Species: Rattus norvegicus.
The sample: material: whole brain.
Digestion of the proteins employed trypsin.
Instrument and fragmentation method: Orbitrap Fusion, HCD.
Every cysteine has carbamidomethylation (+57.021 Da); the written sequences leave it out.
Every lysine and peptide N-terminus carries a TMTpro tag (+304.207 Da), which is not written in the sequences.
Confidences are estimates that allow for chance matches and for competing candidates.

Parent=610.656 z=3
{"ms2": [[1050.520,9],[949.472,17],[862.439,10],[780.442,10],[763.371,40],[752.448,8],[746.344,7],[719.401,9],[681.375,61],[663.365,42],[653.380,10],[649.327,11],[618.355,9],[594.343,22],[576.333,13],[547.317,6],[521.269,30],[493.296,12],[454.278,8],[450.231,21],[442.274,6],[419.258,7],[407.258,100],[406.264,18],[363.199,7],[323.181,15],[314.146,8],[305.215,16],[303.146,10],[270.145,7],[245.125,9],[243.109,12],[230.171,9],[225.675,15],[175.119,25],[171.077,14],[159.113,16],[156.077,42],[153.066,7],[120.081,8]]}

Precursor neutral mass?
Multiplying (m/z − 1.00728) by 3 gives a neutral mass of 1828.946 Da.

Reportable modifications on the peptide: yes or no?
No, none to report.

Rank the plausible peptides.
TSTSVTSVNQASTSR
How sure: almost certain, 99%

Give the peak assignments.
y1 (175.119) | int(NQ) (243.109) | y2-NH3 (245.125) | tag ion (305.215) | int(NQA) (314.146) | y3 (363.199) | b1 (406.264) | y4 (450.231) | b2 (493.296) | y5 (521.269) | b3-H2O (576.333) | b3 (594.343) | y6 (649.327) | a4 (653.380) | b4-H2O (663.365) | b4 (681.375) | y7-NH3 (746.344) | a5 (752.448) | y7 (763.371) | b5 (780.442) | y8 (862.439) | y9 (949.472) | y10 (1050.520)

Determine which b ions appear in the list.
b1, b2, b3, b4 and b5.

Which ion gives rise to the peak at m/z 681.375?
It is b4 at m/z 681.375: the first 4 residues (TSTS), charge 1+.

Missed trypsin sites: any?
None were missed.